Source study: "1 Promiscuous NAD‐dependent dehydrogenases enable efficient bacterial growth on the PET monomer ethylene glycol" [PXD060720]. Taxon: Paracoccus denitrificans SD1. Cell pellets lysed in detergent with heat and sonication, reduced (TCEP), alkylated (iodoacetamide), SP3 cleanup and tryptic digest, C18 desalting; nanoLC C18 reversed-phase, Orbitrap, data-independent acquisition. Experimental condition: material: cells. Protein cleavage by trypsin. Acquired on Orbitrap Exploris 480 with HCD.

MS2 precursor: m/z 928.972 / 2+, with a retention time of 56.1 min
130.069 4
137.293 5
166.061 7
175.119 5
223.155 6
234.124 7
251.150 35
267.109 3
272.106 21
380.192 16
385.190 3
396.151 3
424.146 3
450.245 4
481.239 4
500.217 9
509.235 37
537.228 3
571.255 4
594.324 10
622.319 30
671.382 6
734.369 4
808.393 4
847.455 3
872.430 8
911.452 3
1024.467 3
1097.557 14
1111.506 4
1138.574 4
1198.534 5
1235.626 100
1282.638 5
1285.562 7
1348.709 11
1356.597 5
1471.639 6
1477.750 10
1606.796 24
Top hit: LHEEIPYQLTVETER, almost certain
PTMs: none | Theoretical neutral mass: 1855.9316 Da | Matched intensity: 70% | Bonds covered: 9 of 14 | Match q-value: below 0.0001 | Protein: GTPase Era (era, A1AZ38) | Organism: Paracoccus denitrificans | Neutral mass: 1855.929 Da
Peak labels: y10 = 1235.626, b4 = 509.235, b2 = 251.150, b5 = 622.319, y13 = 1606.796, b3 = 380.192, y11 = 1348.709, y12 = 1477.750, a5 = 594.324, y14(2+) = 872.430, a2 = 223.155, y1 = 175.119, a4 = 481.239, y6 = 734.369, y9 = 1138.574, int HEE = 396.151, y7 = 847.455, int HE = 267.109